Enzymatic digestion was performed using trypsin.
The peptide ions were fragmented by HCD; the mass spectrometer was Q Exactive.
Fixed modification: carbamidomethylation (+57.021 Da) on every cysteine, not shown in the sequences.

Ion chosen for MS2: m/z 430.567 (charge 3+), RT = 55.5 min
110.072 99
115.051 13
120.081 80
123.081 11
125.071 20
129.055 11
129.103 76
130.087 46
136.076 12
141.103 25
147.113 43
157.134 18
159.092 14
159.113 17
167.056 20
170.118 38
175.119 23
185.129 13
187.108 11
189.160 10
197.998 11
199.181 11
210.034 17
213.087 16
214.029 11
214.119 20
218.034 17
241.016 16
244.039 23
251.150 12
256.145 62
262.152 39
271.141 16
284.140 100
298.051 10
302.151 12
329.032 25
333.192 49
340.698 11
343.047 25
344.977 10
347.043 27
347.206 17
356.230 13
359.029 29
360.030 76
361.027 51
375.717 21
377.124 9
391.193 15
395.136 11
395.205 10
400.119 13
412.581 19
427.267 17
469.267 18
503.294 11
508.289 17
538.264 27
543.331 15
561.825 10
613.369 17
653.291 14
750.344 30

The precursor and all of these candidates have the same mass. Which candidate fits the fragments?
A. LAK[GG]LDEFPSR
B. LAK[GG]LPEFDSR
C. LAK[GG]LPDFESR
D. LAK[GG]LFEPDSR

Answer: C
b and y ions that find a matching peak: 5 for A, 6 for B, 8 for C and 5 for D.

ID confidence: confident
Annotated peaks:
120.081 imm F
157.134 a2+
175.119 y1+
185.129 b2+
262.152 y2+
391.193 y3+
427.267 b3+
538.264 y4+
653.291 y5+
750.344 y6+